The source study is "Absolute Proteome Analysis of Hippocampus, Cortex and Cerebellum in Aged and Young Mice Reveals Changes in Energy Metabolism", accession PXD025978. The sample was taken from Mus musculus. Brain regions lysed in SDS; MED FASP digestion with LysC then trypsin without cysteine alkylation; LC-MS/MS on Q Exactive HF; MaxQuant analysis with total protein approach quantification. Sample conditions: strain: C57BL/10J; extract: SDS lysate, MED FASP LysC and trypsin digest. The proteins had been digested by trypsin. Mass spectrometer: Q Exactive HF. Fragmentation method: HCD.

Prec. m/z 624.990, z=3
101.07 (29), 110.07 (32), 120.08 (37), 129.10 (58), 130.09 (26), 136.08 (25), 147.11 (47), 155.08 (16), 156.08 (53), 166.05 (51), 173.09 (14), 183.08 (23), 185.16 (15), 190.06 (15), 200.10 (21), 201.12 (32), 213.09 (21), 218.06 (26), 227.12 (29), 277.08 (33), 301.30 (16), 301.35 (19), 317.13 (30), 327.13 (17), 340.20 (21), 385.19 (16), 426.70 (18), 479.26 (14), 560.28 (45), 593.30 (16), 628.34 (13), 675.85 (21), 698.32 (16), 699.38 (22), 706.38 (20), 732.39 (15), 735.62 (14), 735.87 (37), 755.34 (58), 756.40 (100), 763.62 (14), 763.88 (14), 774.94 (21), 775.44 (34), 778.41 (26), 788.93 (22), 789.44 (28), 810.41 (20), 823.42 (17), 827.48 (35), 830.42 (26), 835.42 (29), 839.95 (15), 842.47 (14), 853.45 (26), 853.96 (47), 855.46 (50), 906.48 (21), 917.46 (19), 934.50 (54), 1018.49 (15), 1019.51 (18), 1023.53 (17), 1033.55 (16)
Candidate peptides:
1. DGRISVAGVTSGNVGYLAH: firm, 99%
Modifications: none | Formula: C80H129N25O27 | Matched intensity: 28% | From protein: Aspartate aminotransferase, mitochondrial (Got2, P05202) | Observed mass: 1871.948 Da | Termini: one end was not made by the enzyme
Ion assignments:
756.40: b8
156.08: y1
855.46: b9
560.28: y5
827.48: a9
110.07: immonium H
227.12: y2
830.42: y8
136.08: immonium Y
699.38: b7
340.20: y3
917.46: y9
1018.49: y10
628.34: b6